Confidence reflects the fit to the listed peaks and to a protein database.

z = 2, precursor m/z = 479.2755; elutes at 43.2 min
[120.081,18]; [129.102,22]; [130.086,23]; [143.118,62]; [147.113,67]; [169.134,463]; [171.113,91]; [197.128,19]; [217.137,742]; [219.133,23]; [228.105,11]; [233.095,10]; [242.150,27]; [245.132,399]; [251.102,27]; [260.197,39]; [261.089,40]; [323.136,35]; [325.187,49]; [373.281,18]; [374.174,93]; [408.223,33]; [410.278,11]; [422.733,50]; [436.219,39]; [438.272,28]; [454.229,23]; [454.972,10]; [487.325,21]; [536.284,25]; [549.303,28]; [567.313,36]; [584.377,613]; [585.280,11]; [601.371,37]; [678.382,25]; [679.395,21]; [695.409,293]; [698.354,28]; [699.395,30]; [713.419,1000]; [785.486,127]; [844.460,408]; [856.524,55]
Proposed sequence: LMEPNLIK, high, 99%
Mods: none | Molecular formula: C43H76N10O12S | Backbone bonds with an ion: 7 of 7 | Protein: EF-hand calcium-binding domain-containing protein 7 (EFCAB7, A8K855) | Protein positions: 261-268 | Protein's organism: Homo sapiens | Neutral mass: 956.536 Da | Residues whose order the peaks leave open: none
Peak labels: {"y1": 147.113, "y2": 260.197, "y3": 373.281, "y4": 487.325, "y5": 584.377, "y6": 713.419, "y7": 844.460, "y7^2": 422.733, "b2": 245.132, "b3": 374.174, "b6": 698.354, "y1-18": 129.102, "y1-17": 130.086, "y6-18": 695.409, "a2": 217.137, "internal-ME-28": 233.095, "internal-ME": 261.089, "internal-PNL": 325.187, "internal-PNLI": 438.272, "internal-EPNL": 454.229}

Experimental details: Sample origin: Homo sapiens. The peptides result from digestion with trypsin. Fragmented by HCD.